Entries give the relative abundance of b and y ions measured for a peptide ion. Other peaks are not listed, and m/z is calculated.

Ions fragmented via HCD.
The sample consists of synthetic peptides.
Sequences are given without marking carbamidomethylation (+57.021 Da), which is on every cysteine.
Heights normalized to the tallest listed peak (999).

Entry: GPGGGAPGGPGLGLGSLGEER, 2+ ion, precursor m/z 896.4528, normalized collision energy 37
155.081 192 b2
175.119 214 y1
212.103 281 b3
269.124 254 b4
304.162 283 y2
326.146 188 b5
397.183 218 b6
433.204 18 y3
490.226 139 y4
494.236 29 b7
551.257 35 b8
592.817 79 y12(2+)
603.310 99 y5
608.279 36 b9
690.342 96 y6
698.365 168 y15(2+)
747.363 347 y7
860.447 139 y8
875.437 20 b12
917.469 655 y9
1030.553 109 y10
1087.574 127 y11
1184.627 329 y12
1241.648 177 y13
1298.670 239 y14
1395.723 999 y15
1466.760 40 y16
1580.803 17 y18
1637.824 67 y19

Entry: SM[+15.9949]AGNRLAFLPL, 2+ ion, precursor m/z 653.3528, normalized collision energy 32
132.102 36 y1
229.155 999 y2
235.075 39 b2
306.112 14 b3
342.239 45 y3
409.203 60 b8(2+)
482.737 45 b9(2+)
633.277 14 b6
746.361 19 b7
817.398 75 b8
964.467 251 b9
1000.594 18 y9
1071.631 98 y10
1077.551 565 b10

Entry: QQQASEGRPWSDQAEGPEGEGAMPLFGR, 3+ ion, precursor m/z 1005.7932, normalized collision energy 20
175.119 49 y1
232.140 244 y2
257.124 261 b2
295.176 34 y5(2+)
379.209 163 y3
385.183 145 b3
456.220 97 b4
543.252 41 b5
589.346 999 y5
628.294 59 b11(2+)
630.806 500 y12(2+)
659.316 612 y13(2+)
685.808 48 b12(2+)
720.386 330 y6
723.838 193 y14(2+)
749.837 63 b13(2+)
759.356 130 y15(2+)
785.356 227 b14(2+)
791.423 136 y7
823.386 89 y16(2+)
848.445 651 y8
849.877 394 b15(2+)
878.388 240 b16(2+)
885.417 235 b8
924.415 99 y18(2+)
926.914 37 b17(2+)
977.487 196 y9
991.435 231 b18(2+)
1019.946 147 b19(2+)
1034.509 408 y10
1065.981 366 y20(2+)
1084.467 190 b20(2+)
1112.978 44 b21(2+)
1148.497 113 b22(2+)
1163.551 71 y11
1168.549 57 b10
1172.542 231 y22(2+)
1214.017 359 b23(2+)
1237.064 116 y23(2+)
1260.604 309 y12
1280.580 273 y24(2+)
1316.098 225 y25(2+)
1317.626 541 y13
1319.085 38 b25(2+)
1380.128 277 y26(2+)
1446.668 99 y14
1498.667 41 b13
1517.705 52 y15
1645.764 62 y16
1698.747 49 b15
1755.768 45 b16

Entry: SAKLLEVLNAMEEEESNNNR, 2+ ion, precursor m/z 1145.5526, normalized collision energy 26
175.119 141 y1
287.171 151 b3
289.162 87 y2
400.255 614 b4
513.340 546 b5
517.248 114 y4
604.280 424 y5
642.382 503 b6
733.322 242 y6
741.451 780 b7
854.535 759 b8
862.365 250 y7
968.578 291 b9
991.408 362 y8
1039.615 359 b10
1066.518 303 y18(2+)
1120.450 441 y9
1170.655 189 b11
1251.491 577 y10
1299.698 157 b12
1322.528 590 y11
1428.740 137 b13
1436.571 999 y12
1549.655 733 y13
1648.723 407 y14
1773.858 79 b16
1777.766 309 y15
1890.850 198 y16

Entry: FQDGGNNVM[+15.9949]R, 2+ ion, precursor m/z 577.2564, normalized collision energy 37
175.119 514 y1
276.134 716 b2
322.154 268 y2
391.161 152 b3
421.223 184 y3
535.266 198 y4
649.309 95 y5
706.330 129 y6
763.352 609 y7
878.378 999 y8
1006.437 57 y9

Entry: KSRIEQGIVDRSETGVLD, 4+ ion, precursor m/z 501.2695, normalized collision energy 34
134.045 599 y1
247.129 202 y2
307.685 4 b5(2+)
371.714 20 b6(2+)
372.235 6 b3
400.225 31 b7(2+)
456.767 66 b8(2+)
500.271 25 b13(3+)
504.266 6 y5
506.301 12 b9(2+)
533.953 77 b14(3+)
552.960 270 b15(3+)
585.983 13 b16(3+)
614.362 23 b5
625.325 6 y17(3+)
641.865 10 b11(2+)
685.381 10 b12(2+)
742.421 11 b6
749.902 42 b13(2+)
799.442 24 b7
800.426 32 b14(2+)
828.937 999 b15(2+)
876.442 12 y8
878.471 238 b16(2+)
912.526 9 b8
1126.621 9 b10

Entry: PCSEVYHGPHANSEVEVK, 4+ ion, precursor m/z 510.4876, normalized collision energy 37
147.113 999 y1
246.181 977 y2
258.091 529 b2
345.123 186 b3
375.224 186 y3
388.835 211 b10(3+)
435.218 45 y12(3+)
437.182 206 b7(2+)
450.528 202 b12(3+)
465.692 293 b8(2+)
474.165 605 b4
474.292 369 y4
479.539 185 b13(3+)
506.757 140 y9(2+)
514.219 107 b9(2+)
522.553 154 b14(3+)
555.283 52 y10(2+)
555.576 46 b15(3+)
573.234 363 b5
582.748 306 b10(2+)
583.794 215 y11(2+)
603.335 92 y5
618.267 191 b11(2+)
652.323 245 y12(2+)
675.288 176 b12(2+)
690.367 258 y6
718.804 91 b13(2+)
733.855 86 y13(2+)
736.297 213 b6
783.326 389 b14(2+)
804.410 222 y7
873.356 63 b7
875.447 167 y8
930.377 60 b8
1166.580 87 y11